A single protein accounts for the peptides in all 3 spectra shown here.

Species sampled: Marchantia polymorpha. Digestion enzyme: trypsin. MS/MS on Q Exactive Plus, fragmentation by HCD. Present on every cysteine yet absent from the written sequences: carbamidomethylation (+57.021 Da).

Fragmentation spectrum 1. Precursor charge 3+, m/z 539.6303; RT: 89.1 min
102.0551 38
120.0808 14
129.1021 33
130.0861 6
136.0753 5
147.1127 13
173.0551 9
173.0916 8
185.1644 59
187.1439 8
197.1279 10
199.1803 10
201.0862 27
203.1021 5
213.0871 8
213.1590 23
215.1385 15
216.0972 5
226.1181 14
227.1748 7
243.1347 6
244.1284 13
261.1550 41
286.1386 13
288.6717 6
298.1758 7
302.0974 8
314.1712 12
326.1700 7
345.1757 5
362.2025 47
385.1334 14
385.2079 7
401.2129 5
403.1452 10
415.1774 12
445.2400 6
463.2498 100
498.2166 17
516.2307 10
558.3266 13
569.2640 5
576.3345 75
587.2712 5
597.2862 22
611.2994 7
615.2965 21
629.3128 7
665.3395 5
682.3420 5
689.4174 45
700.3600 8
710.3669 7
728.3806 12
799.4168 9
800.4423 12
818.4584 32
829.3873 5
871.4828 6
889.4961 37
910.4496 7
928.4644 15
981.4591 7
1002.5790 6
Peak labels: 147.1127 -> y(1) +K, 261.1550 -> y(2) +N, 362.2025 -> y(3) +T, 463.2498 -> y(4) +T, 576.3345 -> y(5) +L, 288.6717 -> y(5)++, 689.4174 -> y(6) +L, 818.4584 -> y(7) +E, 889.4961 -> y(8) +A, 1002.5790 -> y(9) +L, 213.1590 -> b(2) +VL, 385.2079 -> b(4) +GD, 615.2965 -> b(6) +ET, 728.3806 -> b(7) +L, 799.4168 -> b(8) +A, 928.4644 -> b(9) +E, 129.1021 -> y(1)-H2O, 130.0861 -> y(1)-NH3, 244.1284 -> y(2)-NH3, 345.1757 -> y(3)-NH3, 173.0916 -> y(3)-NH3++, 445.2400 -> y(4)-H2O, 558.3266 -> y(5)-H2O, 800.4423 -> y(7)-H2O, 871.4828 -> y(8)-H2O, 597.2862 -> b(6)-H2O, 710.3669 -> b(7)-H2O, 910.4496 -> b(9)-H2O, 185.1644 -> a(2), 173.0551 -> internal GD, 187.1439 -> internal TL-CO, 197.1279 -> internal TL-H2O, 199.1803 -> internal LL-CO, 201.0862 -> internal AE, 203.1021 -> internal TT, 215.1385 -> internal TL, 216.0972 -> internal TN, 227.1748 -> internal LL, 243.1347 -> internal EL, 286.1386 -> internal LGD, 302.0974 -> internal GDE, 314.1712 -> internal LAE, 403.1452 -> internal GDET, 102.0551 -> immonium E
Suggested sequence: VLGDETLAELLTTNK
Chance of being right: 0.99

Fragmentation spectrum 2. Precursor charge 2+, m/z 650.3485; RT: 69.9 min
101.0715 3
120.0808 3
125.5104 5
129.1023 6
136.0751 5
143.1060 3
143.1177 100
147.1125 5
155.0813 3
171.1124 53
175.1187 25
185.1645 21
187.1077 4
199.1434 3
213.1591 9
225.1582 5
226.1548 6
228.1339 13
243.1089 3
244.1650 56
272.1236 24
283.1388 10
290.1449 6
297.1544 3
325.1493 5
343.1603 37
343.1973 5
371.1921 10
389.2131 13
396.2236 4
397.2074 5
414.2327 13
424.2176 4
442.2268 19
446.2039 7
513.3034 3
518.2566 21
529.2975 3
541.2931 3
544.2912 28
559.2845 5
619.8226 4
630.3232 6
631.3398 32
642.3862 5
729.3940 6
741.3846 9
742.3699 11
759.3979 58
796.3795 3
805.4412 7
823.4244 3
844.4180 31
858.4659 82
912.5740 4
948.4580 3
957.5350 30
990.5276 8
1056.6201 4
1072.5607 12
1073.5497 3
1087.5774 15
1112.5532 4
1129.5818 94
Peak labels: 175.1187 -> y(1) +R, 290.1449 -> y(2) +D, 389.2131 -> y(3) +V, 518.2566 -> y(4) +E, 631.3398 -> y(5) +L, 759.3979 -> y(6) +Q, 858.4659 -> y(7) +V, 957.5350 -> y(8) +V, 1072.5607 -> y(9) +D, 1129.5818 -> y(10) +G, 171.1124 -> b(2) +AV, 228.1339 -> b(3) +G, 343.1603 -> b(4) +D, 442.2268 -> b(5) +V, 541.2931 -> b(6) +V, 741.3846 -> y(6)-H2O, 742.3699 -> y(6)-NH3, 1112.5532 -> y(10)-NH3, 325.1493 -> b(4)-H2O, 424.2176 -> b(5)-H2O, 143.1177 -> a(2), 414.2327 -> a(5), 513.3034 -> a(6), 199.1434 -> internal VV, 272.1236 -> internal VGD, 371.1921 -> internal QLE, 101.0715 -> immonium Q
Suggested sequence: AVGDVVQLEVDR
Chance of being right: 0.99

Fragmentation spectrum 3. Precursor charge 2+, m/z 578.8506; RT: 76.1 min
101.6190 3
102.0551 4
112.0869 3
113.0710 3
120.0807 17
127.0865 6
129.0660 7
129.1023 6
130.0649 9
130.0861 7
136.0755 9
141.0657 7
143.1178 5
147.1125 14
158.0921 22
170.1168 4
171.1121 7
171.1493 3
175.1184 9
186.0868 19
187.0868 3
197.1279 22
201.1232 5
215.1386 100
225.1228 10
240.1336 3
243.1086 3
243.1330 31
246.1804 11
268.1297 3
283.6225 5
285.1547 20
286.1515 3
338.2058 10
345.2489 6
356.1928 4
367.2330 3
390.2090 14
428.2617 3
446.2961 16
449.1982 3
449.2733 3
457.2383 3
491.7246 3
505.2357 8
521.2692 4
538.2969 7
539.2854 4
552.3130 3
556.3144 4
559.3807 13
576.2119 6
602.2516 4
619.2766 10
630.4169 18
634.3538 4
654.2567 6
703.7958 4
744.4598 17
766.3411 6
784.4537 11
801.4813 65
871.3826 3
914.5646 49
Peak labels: 147.1125 -> y(1) +K, 246.1804 -> y(2) +V, 345.2489 -> y(3) +V, 446.2961 -> y(4) +T, 559.3807 -> y(5) +L, 630.4169 -> y(6) +A, 744.4598 -> y(7) +N, 801.4813 -> y(8) +G, 914.5646 -> y(9) +L, 243.1330 -> b(2) +EI, 129.1023 -> y(1)-H2O, 130.0861 -> y(1)-NH3, 784.4537 -> y(8)-NH3, 449.2733 -> y(9)-NH3++, 225.1228 -> b(2)-H2O, 338.2058 -> b(3)-H2O, 102.0551 -> a(1), 215.1386 -> a(2), 143.1178 -> internal LG-CO, 158.0921 -> internal NA-CO, 171.1121 -> internal LG, 186.0868 -> internal NA, 201.1232 -> internal TV, 243.1086 -> internal GNA, 285.1547 -> internal LGN, 356.1928 -> internal LGNA
Suggested sequence: EILGNALTVVK
Chance of being right: 0.99

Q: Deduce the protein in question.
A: Rubisco LSMT substrate-binding domain-containing protein (AXG93_4876s1110, A0A176WC59).

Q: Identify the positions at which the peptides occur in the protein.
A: VLGDETLAELLTTNK (169-183), AVGDVVQLEVDR (335-346), EILGNALTVVK (512-522).

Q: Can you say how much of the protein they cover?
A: 7%, that is 38 of 545 residues.